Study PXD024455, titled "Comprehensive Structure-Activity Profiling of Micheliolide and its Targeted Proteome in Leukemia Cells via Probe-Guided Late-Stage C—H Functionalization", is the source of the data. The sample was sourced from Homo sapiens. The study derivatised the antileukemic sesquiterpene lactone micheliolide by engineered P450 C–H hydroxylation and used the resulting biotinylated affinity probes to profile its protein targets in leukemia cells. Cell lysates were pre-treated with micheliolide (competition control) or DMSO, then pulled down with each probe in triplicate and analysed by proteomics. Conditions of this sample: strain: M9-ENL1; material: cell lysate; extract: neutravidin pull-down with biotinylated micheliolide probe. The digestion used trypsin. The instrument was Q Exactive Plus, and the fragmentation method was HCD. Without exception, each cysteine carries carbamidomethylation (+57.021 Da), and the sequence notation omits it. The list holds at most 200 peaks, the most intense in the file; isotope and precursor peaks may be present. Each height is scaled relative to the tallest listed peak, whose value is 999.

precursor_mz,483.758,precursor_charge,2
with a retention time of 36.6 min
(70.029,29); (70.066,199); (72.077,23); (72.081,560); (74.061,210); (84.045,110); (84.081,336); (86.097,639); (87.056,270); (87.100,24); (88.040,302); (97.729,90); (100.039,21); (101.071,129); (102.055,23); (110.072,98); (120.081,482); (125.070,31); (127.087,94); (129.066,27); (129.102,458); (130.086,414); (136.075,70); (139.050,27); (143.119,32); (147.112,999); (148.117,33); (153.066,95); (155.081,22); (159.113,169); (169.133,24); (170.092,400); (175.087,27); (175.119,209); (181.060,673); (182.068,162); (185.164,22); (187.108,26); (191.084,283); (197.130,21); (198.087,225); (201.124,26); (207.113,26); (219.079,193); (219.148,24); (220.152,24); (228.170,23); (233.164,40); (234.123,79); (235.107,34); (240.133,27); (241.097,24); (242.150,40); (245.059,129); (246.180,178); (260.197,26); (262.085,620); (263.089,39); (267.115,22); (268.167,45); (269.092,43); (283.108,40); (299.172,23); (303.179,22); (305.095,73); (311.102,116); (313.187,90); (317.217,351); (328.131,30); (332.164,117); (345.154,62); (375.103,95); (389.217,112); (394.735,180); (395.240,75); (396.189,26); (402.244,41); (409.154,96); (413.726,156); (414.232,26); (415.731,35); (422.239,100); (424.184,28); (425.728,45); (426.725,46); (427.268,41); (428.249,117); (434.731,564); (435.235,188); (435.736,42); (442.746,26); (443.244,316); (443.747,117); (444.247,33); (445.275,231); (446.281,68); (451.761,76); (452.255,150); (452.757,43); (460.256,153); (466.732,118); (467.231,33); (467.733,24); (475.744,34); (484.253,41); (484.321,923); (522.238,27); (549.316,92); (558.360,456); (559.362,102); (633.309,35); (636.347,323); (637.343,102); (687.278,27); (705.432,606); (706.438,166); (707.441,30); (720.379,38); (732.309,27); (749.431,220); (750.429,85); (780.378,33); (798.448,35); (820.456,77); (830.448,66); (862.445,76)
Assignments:
147.112	y1
246.180	y2
317.217	y3
445.275	y4
558.360	y5
705.432	y6
262.085	b2
409.154	b3
522.238	b4
129.102	y1-18
130.086	y1-17
228.170	y2-18
427.268	y4-18
428.249	y4-17
198.087	b2-64
245.059	b2-17
345.154	b3-64
87.056	a1
242.150	int. LQ
299.172	int. QAV
313.187	int. LQA
389.217	int. FLQ
460.256	int. FLQA
72.081	Imm-V
84.045	Imm-Q-17
84.081	Imm-K-17
86.097	Imm-L/I
101.071	Imm-Q
120.081	Imm-F
87.100	Imm-L/I 13C
148.117	y1 13C
263.089	b2 13C
446.281	y4 13C
559.362	y5 13C
706.438	y6 13C
707.441	y6 13C2
Suggested sequence: NM(ox)FLQAVK
P(correct): 0.99
Formula: C43H71N11O12S | Explained intensity: 48% | Backbone bonds with an ion: 6 of 7 | From protein: Protein diaphanous homolog 1 (DIAPH1, O60610) | Taxon: Homo sapiens